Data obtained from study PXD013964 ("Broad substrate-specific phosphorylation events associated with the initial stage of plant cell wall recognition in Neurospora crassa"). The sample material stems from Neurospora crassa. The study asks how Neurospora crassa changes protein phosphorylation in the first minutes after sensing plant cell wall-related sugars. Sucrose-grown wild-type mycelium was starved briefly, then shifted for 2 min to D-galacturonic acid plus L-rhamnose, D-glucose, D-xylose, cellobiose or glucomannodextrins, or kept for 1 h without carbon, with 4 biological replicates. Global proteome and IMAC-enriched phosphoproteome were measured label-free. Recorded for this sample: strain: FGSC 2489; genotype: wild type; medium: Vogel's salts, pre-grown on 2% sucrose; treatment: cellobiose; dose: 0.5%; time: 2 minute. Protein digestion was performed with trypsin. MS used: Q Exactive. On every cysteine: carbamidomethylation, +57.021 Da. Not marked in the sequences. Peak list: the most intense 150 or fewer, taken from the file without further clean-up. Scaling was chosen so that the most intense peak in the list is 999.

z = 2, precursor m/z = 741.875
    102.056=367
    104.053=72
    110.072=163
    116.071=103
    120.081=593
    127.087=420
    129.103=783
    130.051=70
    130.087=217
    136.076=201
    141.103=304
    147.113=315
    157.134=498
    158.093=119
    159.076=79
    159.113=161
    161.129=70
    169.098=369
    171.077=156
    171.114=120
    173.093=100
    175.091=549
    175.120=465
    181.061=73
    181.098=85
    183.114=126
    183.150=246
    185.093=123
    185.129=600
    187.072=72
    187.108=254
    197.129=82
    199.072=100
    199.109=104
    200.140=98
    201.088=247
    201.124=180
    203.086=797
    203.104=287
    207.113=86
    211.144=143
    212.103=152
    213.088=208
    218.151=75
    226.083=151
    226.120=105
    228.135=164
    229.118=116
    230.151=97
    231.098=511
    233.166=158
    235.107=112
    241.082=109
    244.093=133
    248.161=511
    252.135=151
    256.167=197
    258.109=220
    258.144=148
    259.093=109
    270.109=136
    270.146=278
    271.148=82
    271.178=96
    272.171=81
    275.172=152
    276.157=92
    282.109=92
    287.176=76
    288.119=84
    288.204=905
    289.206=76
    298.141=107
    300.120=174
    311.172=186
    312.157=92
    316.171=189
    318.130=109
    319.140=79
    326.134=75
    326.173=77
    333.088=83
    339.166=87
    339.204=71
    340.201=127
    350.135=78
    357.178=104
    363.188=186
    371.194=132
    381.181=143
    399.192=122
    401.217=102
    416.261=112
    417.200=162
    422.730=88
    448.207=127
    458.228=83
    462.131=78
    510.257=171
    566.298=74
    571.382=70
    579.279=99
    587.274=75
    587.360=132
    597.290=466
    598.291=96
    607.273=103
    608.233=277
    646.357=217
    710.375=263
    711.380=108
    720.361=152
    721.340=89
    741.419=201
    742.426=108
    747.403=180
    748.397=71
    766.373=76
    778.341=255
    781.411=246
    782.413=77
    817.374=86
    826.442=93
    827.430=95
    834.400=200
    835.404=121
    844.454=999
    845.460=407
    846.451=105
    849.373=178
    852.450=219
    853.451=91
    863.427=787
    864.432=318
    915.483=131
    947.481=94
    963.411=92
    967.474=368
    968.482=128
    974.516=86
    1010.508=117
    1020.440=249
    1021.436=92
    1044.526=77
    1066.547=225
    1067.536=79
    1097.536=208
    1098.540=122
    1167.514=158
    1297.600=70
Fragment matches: imm(E) 102.06, imm(F) 120.08, y1-18 129.10, y1-17 130.09, y1 147.11, a2 159.11, b2-18 169.10, b2 187.11, y2-18 230.15, y2 248.16, int. AAL 256.17, int. DAA 258.11, b3-18 270.15, b3-18 M+1 271.15, int. STE-18 300.12, int. STE 318.13, int. SFD 350.14, int. VDAA 357.18, y3 363.19, int. DAAL 371.19, b4-18 399.19, b4 417.20, y4 510.26, y5-18 579.28, y5 597.29, y5 M+1 598.29, y6 710.38, y6 M+1 711.38, y7 781.41, y7 M+1 782.41, y8 852.45, y8 M+1 853.45, y9 967.47, y9 M+1 968.48, y10 1066.55
ID: VSTEVDAALSFDTK - fairly confident, 90%
Mods: none
Molecular formula: C64H103N15O25
Calculated mass: 1481.7250 Da
Observed mass: 1481.735 Da
Residues whose order the peaks leave open: V1-S2, T3-E4